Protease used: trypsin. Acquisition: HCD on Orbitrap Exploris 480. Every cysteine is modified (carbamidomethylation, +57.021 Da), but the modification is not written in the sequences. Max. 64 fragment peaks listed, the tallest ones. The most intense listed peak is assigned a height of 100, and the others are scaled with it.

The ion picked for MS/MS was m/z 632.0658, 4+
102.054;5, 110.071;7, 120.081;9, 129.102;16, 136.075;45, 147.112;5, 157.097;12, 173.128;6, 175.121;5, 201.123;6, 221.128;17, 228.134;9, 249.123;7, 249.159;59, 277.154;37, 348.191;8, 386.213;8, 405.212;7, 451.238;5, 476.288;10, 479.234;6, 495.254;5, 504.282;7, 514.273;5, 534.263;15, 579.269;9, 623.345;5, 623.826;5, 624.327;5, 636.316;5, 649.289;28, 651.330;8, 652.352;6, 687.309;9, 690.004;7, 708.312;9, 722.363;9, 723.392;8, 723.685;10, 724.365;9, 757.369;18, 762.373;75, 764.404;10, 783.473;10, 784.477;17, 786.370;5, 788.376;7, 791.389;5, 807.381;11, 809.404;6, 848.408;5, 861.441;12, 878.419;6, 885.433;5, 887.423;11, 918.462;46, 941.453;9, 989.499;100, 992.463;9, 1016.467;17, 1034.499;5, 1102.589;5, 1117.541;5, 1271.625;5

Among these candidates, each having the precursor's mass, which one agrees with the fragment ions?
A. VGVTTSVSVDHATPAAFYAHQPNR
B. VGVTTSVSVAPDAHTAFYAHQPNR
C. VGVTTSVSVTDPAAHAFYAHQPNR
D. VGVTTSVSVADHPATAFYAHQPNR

A

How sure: 99%
Ion assignments:
110.071	immonium H
120.081	immonium F
129.102	a2
136.075	immonium Y
157.097	b2
175.121	y1
249.123	y4-NH3²⁺
386.213	y3
514.273	y4
636.316	y11²⁺
651.330	y5
690.004	y19³⁺
722.363	y6
723.685	y20³⁺
757.369	y21³⁺
809.404	y23³⁺
848.408	y15²⁺
885.433	y7
941.453	y17²⁺
1034.499	y19²⁺
1271.625	y11